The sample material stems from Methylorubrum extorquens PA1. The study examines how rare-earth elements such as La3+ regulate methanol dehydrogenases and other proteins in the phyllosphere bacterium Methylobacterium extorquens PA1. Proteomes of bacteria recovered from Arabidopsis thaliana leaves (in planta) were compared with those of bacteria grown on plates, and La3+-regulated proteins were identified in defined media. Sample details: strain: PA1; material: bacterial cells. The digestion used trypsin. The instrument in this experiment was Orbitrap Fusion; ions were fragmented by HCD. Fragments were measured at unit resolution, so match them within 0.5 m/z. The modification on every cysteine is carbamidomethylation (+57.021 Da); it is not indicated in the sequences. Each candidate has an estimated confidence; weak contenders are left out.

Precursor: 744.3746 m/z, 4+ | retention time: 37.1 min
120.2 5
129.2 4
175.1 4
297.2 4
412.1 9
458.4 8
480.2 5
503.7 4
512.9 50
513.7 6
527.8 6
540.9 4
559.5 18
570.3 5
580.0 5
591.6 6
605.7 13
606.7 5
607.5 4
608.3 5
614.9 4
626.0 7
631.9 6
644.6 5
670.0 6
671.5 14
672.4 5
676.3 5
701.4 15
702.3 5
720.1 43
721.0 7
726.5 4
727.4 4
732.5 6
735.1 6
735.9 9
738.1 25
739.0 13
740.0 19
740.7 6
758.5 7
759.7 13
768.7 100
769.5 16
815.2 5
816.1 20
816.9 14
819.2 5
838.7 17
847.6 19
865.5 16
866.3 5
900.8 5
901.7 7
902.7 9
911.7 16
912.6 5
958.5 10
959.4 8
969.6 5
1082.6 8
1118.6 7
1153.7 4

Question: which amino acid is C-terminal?
Arginine, i.e. R.

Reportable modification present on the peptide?
No, none to report.

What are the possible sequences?
FDAQAHELGLAGAGTPPPKAENSEKPGER - 0.99

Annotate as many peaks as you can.
175.1: y1
458.4: y4
512.9: y14^3
605.7: b12^2
671.5: y12^2
720.1: y13^2 or b15^2
740.0: parent-H2O^4
768.7: y14^2
819.2: y15^2
838.7: y25^3 or y16-H2O^2
847.6: y16^2
902.7: y18-H2O^2
911.7: y18^2
969.6: b9
1082.6: b10

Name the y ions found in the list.
y1, y4, y12, y14, y15, y16 and y18.

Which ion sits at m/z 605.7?
The peak at m/z 605.7 is assigned to b12^2, which represents the first 12 residues (FDAQAHELGLAG), charge 2+.

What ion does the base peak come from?
The peak at m/z 768.7 comes from y14^2, that is, the last 14 residues (PPPKAENSEKPGER), charge 2+.